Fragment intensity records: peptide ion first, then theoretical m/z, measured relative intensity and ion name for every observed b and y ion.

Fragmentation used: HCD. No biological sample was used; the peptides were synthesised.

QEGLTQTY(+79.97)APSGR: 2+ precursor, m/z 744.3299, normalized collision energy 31
{175.1190, 100} y1
{232.1404, 80} y2
{258.1085, 220} b2
{315.1299, 200} b3
{319.1725, 30} y3
{416.1735, 30} y7 2+
{416.2252, 640} y4
{428.2140, 90} b4
{480.2028, 30} y8 2+
{487.2623, 380} y5
{529.2617, 20} b5
{530.7266, 60} y9 2+
{730.2920, 500} y6
{831.3397, 1000} y7
{959.3983, 90} y8
{1060.4459, 830} y9
{1173.5300, 130} y10
{1230.5514, 390} y11

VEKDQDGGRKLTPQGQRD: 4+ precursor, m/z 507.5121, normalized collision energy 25
{134.0448, 90} y1
{229.1183, 140} b2
{350.6723, 220} y6 2+
{418.2045, 10} y3
{438.2408, 350} y12 3+
{443.2370, 30} b12 3+
{472.2402, 40} b4
{475.2259, 140} y4
{475.5879, 50} b13 3+
{518.2741, 90} b14 3+
{519.2693, 80} y14 3+
{557.2860, 10} b10 2+
{557.6117, 170} y15 3+
{600.3100, 1000} y16 3+
{603.2845, 50} y5
{613.8280, 20} b11 2+
{632.0012, 20} b17 3+
{643.3242, 450} y17 3+
{656.8577, 40} y12 2+
{664.3519, 120} b12 2+
{700.3373, 60} y6
{714.3711, 20} y13 2+
{715.3257, 80} b6
{778.4004, 20} y14 2+
{835.9139, 20} y15 2+

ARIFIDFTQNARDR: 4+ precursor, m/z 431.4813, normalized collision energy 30
{175.1190, 20} y1
{228.1455, 110} b2
{316.1672, 20} y5 2+
{336.5054, 10} y8 3+
{341.2296, 150} b3
{380.1964, 40} y6 2+
{430.7203, 220} y7 2+
{488.2980, 720} b4
{504.2545, 550} y8 2+
{561.7679, 1000} y9 2+
{601.3820, 50} b5
{618.3100, 110} y10 2+
{716.4090, 70} b6